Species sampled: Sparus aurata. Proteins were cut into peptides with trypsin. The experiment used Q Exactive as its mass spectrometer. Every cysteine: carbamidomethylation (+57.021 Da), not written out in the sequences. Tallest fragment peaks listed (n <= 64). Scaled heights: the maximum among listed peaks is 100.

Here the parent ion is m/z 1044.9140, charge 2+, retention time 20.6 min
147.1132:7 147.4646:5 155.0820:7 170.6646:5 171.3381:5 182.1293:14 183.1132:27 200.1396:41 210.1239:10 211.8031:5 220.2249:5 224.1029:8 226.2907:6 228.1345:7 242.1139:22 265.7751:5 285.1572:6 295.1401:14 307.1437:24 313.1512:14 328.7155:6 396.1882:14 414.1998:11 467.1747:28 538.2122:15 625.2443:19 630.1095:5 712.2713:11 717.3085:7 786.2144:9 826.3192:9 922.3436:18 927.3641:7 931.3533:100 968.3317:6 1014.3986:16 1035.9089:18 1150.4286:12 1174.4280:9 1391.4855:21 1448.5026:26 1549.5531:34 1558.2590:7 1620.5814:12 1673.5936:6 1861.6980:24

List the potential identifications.
QVPGSATGGCCSTNSSACCK
Probability correct: 99%
Next best: none

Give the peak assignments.
147.1132 y1
155.0820 int PG
200.1396 a2
210.1239 b2-18
224.1029 int PGS-18
228.1345 b2
242.1139 int PGS
307.1437 y2
313.1512 int PGSA
414.1998 int PGSAT
467.1747 y3
538.2122 y4
625.2443 y5
712.2713 y6
826.3192 y7
922.3436 y18-18^2
927.3641 y8
931.3533 y18^2
1014.3986 y9
1035.9089 precursor-18^2
1174.4280 y10
1391.4855 y12
1448.5026 y13
1549.5531 y14
1620.5814 y15
1861.6980 y18

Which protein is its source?
Arsenite methyltransferase (AS3MT, A0A671TYC6), residues 357 to 376.

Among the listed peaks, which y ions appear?
y1, y2, y3, y4, y5, y6, y7, y8, y9, y10, y12, y13, y14, y15 and y18.

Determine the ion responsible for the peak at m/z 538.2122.
That peak, m/z 538.2122, is y4: the last 4 residues (ACCK), charge 1+.